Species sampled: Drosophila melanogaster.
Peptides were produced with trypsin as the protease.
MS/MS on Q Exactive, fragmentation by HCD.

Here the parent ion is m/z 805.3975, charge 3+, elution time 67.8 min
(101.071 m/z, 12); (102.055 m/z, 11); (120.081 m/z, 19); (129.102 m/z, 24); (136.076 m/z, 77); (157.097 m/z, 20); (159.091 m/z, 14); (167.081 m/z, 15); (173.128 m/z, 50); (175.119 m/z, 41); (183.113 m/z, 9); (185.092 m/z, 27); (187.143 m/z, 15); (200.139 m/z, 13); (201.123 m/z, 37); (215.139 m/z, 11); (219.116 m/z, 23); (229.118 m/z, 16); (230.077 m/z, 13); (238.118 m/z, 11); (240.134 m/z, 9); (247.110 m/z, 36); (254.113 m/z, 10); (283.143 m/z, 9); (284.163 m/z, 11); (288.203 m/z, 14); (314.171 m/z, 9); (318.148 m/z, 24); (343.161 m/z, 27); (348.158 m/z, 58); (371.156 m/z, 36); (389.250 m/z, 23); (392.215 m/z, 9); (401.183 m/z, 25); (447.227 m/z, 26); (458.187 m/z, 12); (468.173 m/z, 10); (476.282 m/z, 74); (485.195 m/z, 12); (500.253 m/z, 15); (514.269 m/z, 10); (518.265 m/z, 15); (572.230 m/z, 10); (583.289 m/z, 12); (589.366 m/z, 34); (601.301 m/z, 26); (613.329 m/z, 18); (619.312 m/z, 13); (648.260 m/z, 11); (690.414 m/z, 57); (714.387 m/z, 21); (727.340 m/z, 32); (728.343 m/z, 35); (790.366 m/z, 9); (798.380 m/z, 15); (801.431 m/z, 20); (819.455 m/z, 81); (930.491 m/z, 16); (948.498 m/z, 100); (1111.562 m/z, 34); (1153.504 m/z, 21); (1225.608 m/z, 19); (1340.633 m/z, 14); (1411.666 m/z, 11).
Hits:
  TVM[Oxidation]VATISPSADNYEETLSTLR (prob. 0.99)
Mods: oxidation on M3; Elemental formula: C102H168N26O39S; Calculated monoisotopic mass: 2413.1683 Da; Explained intensity: 76%; Residues whose order the peaks leave open: T1-V2, I7-S8, P9-S10
Annotation: 102.055: imm(E); 136.076: imm(Y); 157.097: int SP-CO; 167.081: int SP-H2O; 173.128: a(2); 175.119: y(1); 183.113: b(2)-H2O; 185.092: int SP; 187.143: int TI-CO; 201.123: b(2); 215.139: int TI; 219.116: int VM[Oxidation]-CO; 230.077: int DN; 247.110: int VM[Oxidation]; 284.163: b(3)-CH4SO; 288.203: y(2); 318.148: int M[Oxidation]VA; 343.161: int SPSA; 348.158: b(3); 371.156: int PSAD; 389.250: y(3); 447.227: b(4); 476.282: y(4); 485.195: int PSADN; 500.253: b(5)-H2O; 518.265: b(5); 589.366: y(5); 601.301: b(6)-H2O; 619.312: b(6); 648.260: int PSADNY; 690.414: y(6); 714.387: b(7)-H2O; 798.380: y(14)++; 819.455: y(7); 930.491: y(8)-H2O; 948.498: y(8); 1111.562: y(9); 1225.608: y(10); 1340.633: y(11); 1411.666: y(12)